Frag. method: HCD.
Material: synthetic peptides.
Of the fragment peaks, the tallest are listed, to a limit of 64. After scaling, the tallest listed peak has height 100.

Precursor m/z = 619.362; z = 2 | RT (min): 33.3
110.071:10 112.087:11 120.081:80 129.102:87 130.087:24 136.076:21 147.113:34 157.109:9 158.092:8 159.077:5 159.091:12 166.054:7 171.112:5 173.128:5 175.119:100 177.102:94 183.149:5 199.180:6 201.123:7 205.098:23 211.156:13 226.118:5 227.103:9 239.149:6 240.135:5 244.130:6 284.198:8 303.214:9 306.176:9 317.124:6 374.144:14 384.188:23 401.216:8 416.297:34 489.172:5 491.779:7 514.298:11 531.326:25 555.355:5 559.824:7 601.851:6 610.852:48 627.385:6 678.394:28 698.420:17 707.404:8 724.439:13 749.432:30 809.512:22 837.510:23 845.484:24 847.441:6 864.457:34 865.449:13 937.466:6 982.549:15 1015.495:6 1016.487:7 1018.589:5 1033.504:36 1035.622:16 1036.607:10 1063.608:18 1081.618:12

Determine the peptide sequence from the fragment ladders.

The precursor at m/z 619.362, charge 2+, has a neutral mass of 1236.709 Da.

From a start of water plus a proton (19.018), the y ions read from the C-terminal end:
y1 175.119: +156.101 = R
y3 401.216: +226.097 = maybe E + P; order not shown
y4 514.298: +113.082 = L/I
y5 627.385: +113.087 = L/I
y6 698.420: +71.035 = A
y7 845.484: +147.064 = F
y8 982.549: +137.065 = H
y9 1081.618: +99.069 = V
End of the y ladder to MH+: 156.10 = R

We read the b series from the N-terminus, starting from a proton (1.007):
b 837.510: +836.503 = residues not identified by this step
b 1063.608: +226.098 = maybe E + P; order not shown
Mass difference, last b ion to MH+ minus H2O: 156.10 = R

Combined: RVHFALL<gap 226.098>R. These steps give only the mass of each gap. Any L could be I.

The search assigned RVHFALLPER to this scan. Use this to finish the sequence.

The gap of 226.098 is PE, calculated 226.095.
Its calculated mass is 1236.709 Da, and the precursor gives 1236.709.

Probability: 99%
Annotation: 110.071 (immonium H); 112.087 (immonium R-NH3); 120.081 (immonium F); 157.109 (y1-H2O); 158.092 (y1-NH3); 175.119 (y1); 239.149 (b2-NH3); 306.176 (b5++); 384.188 (y3-NH3); 401.216 (y3); 491.779 (y8++); 514.298 (y4); 610.852 (precursor-NH3++); 627.385 (y5); 698.420 (y6); 707.404 (b6-NH3); 809.512 (a7); 837.510 (b7); 845.484 (y7); 982.549 (y8); 1063.608 (b9); 1081.618 (y9)